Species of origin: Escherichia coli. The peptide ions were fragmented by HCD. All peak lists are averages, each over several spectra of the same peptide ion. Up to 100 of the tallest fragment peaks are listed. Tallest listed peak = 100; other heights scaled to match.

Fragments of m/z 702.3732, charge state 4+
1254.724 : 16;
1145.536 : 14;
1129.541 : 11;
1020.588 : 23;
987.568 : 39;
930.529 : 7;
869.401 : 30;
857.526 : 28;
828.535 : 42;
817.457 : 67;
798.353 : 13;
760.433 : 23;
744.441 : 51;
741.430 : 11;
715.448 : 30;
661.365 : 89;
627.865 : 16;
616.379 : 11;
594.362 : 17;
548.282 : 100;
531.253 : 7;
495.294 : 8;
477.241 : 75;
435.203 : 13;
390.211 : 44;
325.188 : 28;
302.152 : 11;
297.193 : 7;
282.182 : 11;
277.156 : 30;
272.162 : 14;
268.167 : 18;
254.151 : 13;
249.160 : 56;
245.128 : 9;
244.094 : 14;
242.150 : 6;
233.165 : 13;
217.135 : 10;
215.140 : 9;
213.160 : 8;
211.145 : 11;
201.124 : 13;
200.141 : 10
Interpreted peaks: [(390.211, "y4"), (477.241, "y5"), (548.282, "y6"), (661.365, "y7"), (760.433, "y8"), (817.457, "y9"), (930.529, "y10"), (987.568, "y11"), (1254.724, "y14"), (627.865, "y14(2+)"), (277.156, "b2"), (1145.536, "b10"), (245.128, "y2-17"), (531.253, "y6-17"), (249.160, "a2"), (211.145, "internal-PI"), (213.160, "internal-VI"), (254.151, "internal-IAS-18"), (268.167, "internal-PGI"), (272.162, "internal-IAS"), (282.182, "internal-PIA"), (302.152, "internal-FPG"), (325.188, "internal-PGIG"), (495.294, "internal-PGIGLG")]
What it could be: {"IYPIAQC(+57.02)NNAFIFPGIGLGVIASGASR": "90%"}
Mods: carbamidomethylation on C7
Chemical formula: C128H200N34O35S
Calculated mass: 2805.4636 Da
Bond coverage: 11 of 26
From protein: NAD-dependent malic enzyme (maeA, P26616)